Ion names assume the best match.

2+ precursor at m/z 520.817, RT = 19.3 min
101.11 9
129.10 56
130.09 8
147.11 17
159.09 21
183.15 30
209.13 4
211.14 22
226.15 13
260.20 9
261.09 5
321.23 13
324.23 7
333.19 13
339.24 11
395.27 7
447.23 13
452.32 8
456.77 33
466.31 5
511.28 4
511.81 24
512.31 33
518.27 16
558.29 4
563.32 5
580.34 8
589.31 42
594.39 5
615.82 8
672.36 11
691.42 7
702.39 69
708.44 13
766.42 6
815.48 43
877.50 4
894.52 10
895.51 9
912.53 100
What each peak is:
y8	912.53
y6	702.39
y1-18	129.10
y7	815.48
y5	589.31
parent-17^2+	512.31
y8^2+	456.77
internal-PI-28	183.15
parent-18^2+	511.81
internal-PI	211.14
immonium W	159.09
y1	147.11
y4	518.27
b2	226.15
b3-18	321.23
y3	447.23
y2	333.19
b7	708.44
b3	339.24
b8	894.52
y8-17	895.51
a1	101.11
y1-17	130.09
internal-PIIAAN	580.34
b4	452.32
internal-PIIA	395.27
b7-17	691.42
internal-PII	324.23
b6	594.39
b8-17	877.50
b2-17	209.13
Matches: {"KPIIAANWK": 0.99}
Modified residues: none; Formula: C50H81N13O11; Calculated monoisotopic mass: 1039.6179 Da; Share of listed intensity explained: 92%; Protein match: Triosephosphate isomerase (tpiA, B2UP29); Organism: Akkermansia muciniphila; Precursor neutral mass: 1039.619 Da; Residues the ladder does not order: none

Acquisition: The sample material stems from Akkermansia muciniphila ATCC BAA-835. The sample: strain: MucT (ATCC BAA-835); material: cells; medium: basal medium; treatment: vehicle control; time: 12 h. Protease: trypsin. Fragmentation was carried out by HCD, with Orbitrap Exploris 480 as the instrument.